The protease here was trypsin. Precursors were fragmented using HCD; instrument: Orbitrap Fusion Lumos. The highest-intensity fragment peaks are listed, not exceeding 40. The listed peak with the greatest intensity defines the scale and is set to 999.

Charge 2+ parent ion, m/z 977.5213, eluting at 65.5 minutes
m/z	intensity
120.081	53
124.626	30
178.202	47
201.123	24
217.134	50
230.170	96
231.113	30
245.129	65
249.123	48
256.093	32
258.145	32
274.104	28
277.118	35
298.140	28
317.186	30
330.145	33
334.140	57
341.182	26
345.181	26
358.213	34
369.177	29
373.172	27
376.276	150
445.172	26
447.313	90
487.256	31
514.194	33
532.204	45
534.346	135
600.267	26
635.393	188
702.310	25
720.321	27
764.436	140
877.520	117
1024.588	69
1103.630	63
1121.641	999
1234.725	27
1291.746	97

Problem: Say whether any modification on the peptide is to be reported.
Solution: Yes, a TMT 6/10/11-plex tag on K16.

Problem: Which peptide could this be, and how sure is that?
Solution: EFADSLGIPFLETSAK[TMT6plex]
Match confidence: 0.99
Could also be: n/a

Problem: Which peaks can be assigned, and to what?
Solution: 120.081 (F immonium) | 201.123 (internal SL) | 217.134 (internal PF-CO) | 230.170 (whole tag) | 245.129 (internal PF) | 249.123 (a2) | 256.093 (internal ADS-H2O) | 258.145 (internal SLG) | 274.104 (internal ADS) | 277.118 (b2) | 330.145 (b3-H2O) | 334.140 (internal FAD) | 358.213 (internal IPF) | 373.172 (internal DSLG) | 376.276 (y1) | 445.172 (b4-H2O) | 447.313 (y2) | 487.256 (internal PFLE) | 532.204 (b5-H2O) | 534.346 (y3) | 635.393 (y4) | 702.310 (b7-H2O) | 720.321 (b7) | 764.436 (y5) | 877.520 (y6) | 1024.588 (y7) | 1103.630 (y8-H2O) | 1121.641 (y8) | 1234.725 (y9) | 1291.746 (y10)